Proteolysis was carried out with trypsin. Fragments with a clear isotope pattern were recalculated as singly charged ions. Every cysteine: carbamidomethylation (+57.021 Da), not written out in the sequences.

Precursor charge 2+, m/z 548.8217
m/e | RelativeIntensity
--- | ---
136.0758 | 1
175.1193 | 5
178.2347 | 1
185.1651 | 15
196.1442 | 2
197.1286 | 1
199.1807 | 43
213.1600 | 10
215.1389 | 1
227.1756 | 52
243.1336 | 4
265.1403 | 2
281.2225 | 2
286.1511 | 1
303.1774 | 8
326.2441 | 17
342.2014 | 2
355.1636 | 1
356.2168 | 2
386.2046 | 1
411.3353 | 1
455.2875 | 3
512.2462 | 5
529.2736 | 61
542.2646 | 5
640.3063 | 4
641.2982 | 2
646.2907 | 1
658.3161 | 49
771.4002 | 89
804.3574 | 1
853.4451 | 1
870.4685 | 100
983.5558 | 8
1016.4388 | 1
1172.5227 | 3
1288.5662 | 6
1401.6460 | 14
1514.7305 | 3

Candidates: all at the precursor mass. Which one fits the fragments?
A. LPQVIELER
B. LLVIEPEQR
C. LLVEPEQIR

Choice B (LLVIEPEQR). Matched b and y ions: 2 for A, 11 for B and 8 for C.

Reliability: 0.99
Fragment matches: 175.1193 [y1], 185.1651 [int(LV-CO)], 199.1807 [a2], 213.1600 [int(LV)], 215.1389 [int(IE-CO)], 227.1756 [b2], 243.1336 [int(IE)], 265.1403 [y4^2], 286.1511 [y2-NH3], 303.1774 [y2], 326.2441 [b3], 342.2014 [int(VIE)], 355.1636 [int(PEQ)], 386.2046 [y6^2], 455.2875 [int(LVIE)], 512.2462 [y4-NH3], 529.2736 [y4], 640.3063 [y5-H2O], 658.3161 [y5], 771.4002 [y6], 853.4451 [y7-NH3], 870.4685 [y7], 983.5558 [y8]